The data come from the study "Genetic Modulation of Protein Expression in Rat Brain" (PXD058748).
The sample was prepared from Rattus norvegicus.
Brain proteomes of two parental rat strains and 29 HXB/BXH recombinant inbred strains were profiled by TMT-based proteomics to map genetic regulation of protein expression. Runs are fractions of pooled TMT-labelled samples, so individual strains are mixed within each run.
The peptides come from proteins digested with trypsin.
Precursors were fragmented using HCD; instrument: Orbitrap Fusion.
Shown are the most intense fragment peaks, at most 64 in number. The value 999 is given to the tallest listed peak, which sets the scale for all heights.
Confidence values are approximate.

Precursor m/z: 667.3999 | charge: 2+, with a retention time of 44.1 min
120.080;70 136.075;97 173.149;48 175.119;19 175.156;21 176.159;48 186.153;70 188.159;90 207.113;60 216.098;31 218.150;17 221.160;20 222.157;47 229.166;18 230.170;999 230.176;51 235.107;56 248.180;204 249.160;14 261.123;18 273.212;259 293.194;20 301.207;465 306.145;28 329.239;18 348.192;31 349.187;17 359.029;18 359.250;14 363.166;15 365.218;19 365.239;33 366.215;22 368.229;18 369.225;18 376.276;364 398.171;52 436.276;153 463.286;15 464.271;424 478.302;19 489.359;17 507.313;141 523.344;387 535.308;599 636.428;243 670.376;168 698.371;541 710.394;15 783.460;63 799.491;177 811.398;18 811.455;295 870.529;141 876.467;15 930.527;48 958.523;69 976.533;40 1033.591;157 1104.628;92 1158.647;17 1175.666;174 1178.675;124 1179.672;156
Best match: (+229.16)-AYAYLFK(+229.16) (99%)
Molecular formula: C61[13C]8H102N10[15N]2O14
Theoretical neutral mass: 1332.7848 Da
Precursor error: +0.4 ppm
Explained intensity: 79%
Bonds covered: 6 of 6
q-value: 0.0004
Precursor neutral mass: 1332.785 Da
Peaks accounted for: 376.276 -> y1, 523.344 -> y2, 636.428 -> y3, 799.491 -> y4, 870.529 -> y5, 1033.591 -> y6, 301.207 -> b1, 464.271 -> b2, 535.308 -> b3, 698.371 -> b4, 811.455 -> b5, 958.523 -> b6, 359.250 -> y1-NH3, 273.212 -> a1, 436.276 -> a2, 507.313 -> a3, 670.376 -> a4, 783.460 -> a5, 930.527 -> a6, 207.113 -> internal-YA-CO, 235.107 -> internal-YA, 348.192 -> internal-AYL, 398.171 -> internal-YAY, 120.080 -> F immonium, 136.075 -> Y immonium, 230.170 -> intact tag